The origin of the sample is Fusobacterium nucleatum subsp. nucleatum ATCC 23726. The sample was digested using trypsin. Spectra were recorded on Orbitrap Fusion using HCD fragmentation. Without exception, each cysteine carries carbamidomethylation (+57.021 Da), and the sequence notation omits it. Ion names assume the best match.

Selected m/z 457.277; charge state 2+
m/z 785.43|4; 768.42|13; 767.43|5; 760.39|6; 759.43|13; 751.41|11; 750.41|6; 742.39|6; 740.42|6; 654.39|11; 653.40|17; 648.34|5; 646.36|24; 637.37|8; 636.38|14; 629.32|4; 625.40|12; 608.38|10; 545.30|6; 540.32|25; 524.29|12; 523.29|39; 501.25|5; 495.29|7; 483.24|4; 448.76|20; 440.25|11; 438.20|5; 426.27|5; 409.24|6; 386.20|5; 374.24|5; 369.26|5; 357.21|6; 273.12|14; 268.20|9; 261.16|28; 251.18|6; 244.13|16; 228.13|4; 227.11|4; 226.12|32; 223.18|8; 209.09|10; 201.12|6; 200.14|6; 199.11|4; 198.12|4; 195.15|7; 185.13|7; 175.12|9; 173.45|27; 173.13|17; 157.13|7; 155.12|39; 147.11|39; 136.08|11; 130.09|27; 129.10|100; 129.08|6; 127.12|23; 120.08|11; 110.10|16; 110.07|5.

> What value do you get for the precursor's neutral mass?
912.539 Da, calculated as (m/z − 1.00728) × 2.

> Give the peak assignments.
y1-H2O (129.10) | b1 (155.12) | b5-NH3 (523.29) | y1 (147.11) | y2 (261.16) | y1-NH3 (130.09) | b5 (540.32) | y6 (646.36) | a1 (127.12) | parent-NH3++ (448.76) | b6 (653.40) | y2-NH3 (244.13) | internal-TGN (273.12) | b6-NH3 (636.38) | y7 (759.43) | a6 (625.40) | b2 (268.20) | y5 (545.30) | b7-NH3 (750.41) | b2-NH3 (251.18) | internal-NL-CO (200.14) | y3-NH3 (357.21) | b4-NH3 (409.24) | internal-LTGN (386.20) | b3 (369.26) | b7 (767.43) | b4 (426.27) | y3 (374.24) | y6-NH3 (629.32) | internal-NL (228.13)

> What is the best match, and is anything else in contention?
[Delta:H(2)C(2)]-KLTGNLNK, probability 90%

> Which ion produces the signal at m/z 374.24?
That's y3 at m/z 374.24, in other words the last 3 residues (LNK), charge 1+.

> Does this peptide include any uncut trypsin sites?
The sequence shows 1: after K1.

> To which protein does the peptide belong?
Protein RecA (recA, Q8RFY0), residues 191 to 198.

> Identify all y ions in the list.
y1, y2, y3, y5, y6 and y7.